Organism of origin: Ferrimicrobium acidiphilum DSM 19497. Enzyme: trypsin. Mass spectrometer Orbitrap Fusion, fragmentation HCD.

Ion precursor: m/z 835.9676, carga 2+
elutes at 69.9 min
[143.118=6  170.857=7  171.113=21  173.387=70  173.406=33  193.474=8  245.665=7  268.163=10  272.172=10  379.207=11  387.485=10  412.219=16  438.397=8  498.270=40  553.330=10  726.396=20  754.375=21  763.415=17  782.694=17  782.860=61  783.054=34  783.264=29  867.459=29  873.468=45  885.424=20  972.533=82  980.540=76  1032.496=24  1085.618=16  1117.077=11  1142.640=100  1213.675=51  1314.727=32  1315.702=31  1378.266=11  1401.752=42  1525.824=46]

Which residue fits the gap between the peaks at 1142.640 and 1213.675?
Here the gap is 71.035, a match for alanine (A) with its residue mass of 71.037.

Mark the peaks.
y3 379.207; y6 726.396; y7 873.468; y8 972.533; y9 1085.618; y10 1142.640; y11 1213.675; y12 1314.727; y13 1401.752; b2 171.113; a2 143.118

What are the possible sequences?
VAVSTAGIVFSFLGFR 99%